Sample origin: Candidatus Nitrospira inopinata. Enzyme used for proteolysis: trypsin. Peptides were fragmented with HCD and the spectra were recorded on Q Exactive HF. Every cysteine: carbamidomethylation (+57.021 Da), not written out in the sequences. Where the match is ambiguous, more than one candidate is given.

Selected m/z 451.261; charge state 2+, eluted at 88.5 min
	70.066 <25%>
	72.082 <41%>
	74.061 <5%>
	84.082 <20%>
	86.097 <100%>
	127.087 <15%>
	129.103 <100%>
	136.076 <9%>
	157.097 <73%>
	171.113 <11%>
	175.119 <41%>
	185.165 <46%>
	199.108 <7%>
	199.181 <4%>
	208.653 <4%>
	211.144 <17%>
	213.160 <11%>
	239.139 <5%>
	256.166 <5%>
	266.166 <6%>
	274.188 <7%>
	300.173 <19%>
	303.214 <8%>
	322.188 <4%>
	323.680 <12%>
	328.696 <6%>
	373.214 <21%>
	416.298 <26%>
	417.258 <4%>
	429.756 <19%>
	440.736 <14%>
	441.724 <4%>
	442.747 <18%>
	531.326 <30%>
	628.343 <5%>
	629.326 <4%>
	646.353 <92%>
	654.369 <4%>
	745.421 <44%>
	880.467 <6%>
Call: (+43.01)-LVDDLKR [0.75]; else something unlisted [0.25]
Measured neutral mass: 900.507 Da
Peak annotations:
immonium V: 72.08
immonium K-NH3: 84.08
immonium L/I: 86.10
a1: 129.10
b1: 157.10
y1: 175.12
b2: 256.17
y4++: 266.17
y2: 303.21
y5++: 323.68
y6++: 373.21
y3: 416.30
parent-NH3++: 442.75
y4: 531.33
y5-H2O: 628.34
y5-NH3: 629.33
y5: 646.35
y6: 745.42